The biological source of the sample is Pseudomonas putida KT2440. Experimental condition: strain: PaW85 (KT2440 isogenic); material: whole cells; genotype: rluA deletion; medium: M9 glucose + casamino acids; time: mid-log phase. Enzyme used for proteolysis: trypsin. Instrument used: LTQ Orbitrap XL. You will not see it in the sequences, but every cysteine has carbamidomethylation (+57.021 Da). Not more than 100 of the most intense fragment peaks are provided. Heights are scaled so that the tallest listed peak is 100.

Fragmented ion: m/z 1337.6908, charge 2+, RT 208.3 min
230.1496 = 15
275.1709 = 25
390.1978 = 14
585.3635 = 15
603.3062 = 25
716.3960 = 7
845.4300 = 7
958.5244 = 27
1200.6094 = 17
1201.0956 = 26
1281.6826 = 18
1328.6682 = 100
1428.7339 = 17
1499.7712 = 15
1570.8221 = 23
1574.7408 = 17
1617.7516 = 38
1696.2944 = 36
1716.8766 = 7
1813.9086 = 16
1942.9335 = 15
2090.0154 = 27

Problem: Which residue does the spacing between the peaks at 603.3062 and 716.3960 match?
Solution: A residue mass of 113.0841, that of leucine or isoleucine (L/I), matches the observed gap of 113.0898.

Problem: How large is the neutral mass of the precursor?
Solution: Taking the proton mass 1.00728 off the m/z and then multiplying by 2 gives 2673.367 Da.

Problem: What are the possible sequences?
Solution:
- EITKLFENEAAFSHVLELNVDGAK | 0.99

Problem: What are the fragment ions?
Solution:
int. TK: 230.1496
y3: 275.1709
y4: 390.1978
b5: 585.3635
y6: 603.3062
y7: 716.3960
y8: 845.4300
y9: 958.5244
b21++: 1200.6094
y12: 1281.6826
precursor-H2O++: 1328.6682
y13: 1428.7339
y14: 1499.7712
y15: 1570.8221
b15: 1716.8766
y17: 1813.9086
y18: 1942.9335
y19: 2090.0154

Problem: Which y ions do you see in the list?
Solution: y3, y4, y6, y7, y8, y9, y12, y13, y14, y15, y17, y18 and y19.